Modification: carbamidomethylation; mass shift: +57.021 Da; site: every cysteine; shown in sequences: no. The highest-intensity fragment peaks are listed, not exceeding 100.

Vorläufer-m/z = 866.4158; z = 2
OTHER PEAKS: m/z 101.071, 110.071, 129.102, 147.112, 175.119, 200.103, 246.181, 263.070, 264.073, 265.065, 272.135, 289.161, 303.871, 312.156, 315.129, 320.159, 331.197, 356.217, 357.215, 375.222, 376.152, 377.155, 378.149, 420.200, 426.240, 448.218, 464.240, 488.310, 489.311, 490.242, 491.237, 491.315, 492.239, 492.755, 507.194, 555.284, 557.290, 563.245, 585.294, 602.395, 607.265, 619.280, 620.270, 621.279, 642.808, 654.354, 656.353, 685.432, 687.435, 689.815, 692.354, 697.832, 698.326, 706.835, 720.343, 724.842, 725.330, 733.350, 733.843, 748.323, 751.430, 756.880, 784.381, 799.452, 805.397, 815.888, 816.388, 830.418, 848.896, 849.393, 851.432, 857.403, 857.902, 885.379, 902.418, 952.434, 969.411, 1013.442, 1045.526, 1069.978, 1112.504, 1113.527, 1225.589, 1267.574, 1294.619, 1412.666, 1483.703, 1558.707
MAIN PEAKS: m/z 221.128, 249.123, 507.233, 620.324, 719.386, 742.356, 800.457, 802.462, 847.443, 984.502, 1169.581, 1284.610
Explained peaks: 175.119 -> y1 | 289.161 -> y2 | 420.200 -> y3 | 507.233 -> y4 | 719.386 -> y6 | 847.443 -> y7 | 984.502 -> y8 | 492.755 -> y8^2+ | 1169.581 -> y10 | 585.294 -> y10^2+ | 1284.610 -> y11 | 642.808 -> y11^2+ | 1412.666 -> y12 | 706.835 -> y12^2+ | 1483.703 -> y13 | 742.356 -> y13^2+ | 815.888 -> y14^2+ | 249.123 -> b2 | 320.159 -> b3 | 448.218 -> b4 | 563.245 -> b5 | 620.270 -> b6 | 748.323 -> b7 | 885.379 -> b8 | 1013.442 -> b9 | 1112.504 -> b10 | 1225.589 -> b11 | 272.135 -> y2-NH3 | 830.418 -> y7-NH3 | 1267.574 -> y11-NH3 | 697.832 -> y12-H2O^2+ | 698.326 -> y12-NH3^2+ | 733.350 -> y13-H2O^2+ | 733.843 -> y13-NH3^2+ | 1294.619 -> b12-H2O | 221.128 -> a2 | 857.403 -> precursor-H2O^2+ | 857.902 -> precursor-NH3^2+ | 200.103 -> int AQ | 315.129 -> int AQD | 101.071 -> imm. Q | 110.071 -> imm. H | 816.388 -> y14^2+ isotope
Candidate sequences:
1) TFAQDGQHQVLSMNR 99%
Mods: none
Formula: C72H114N24O24S
Precursor error: +0.7 ppm
Cleavages seen: 14 of 14
Organism: Homo sapiens
Residues the ladder does not order: none

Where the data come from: The sample originates from Homo sapiens. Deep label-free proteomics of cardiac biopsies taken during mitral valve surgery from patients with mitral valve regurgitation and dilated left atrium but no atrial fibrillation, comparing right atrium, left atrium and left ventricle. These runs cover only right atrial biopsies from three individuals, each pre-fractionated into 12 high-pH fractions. The proteins were cleaved with trypsin. Fragment spectra were generated by HCD and measured on Q Exactive.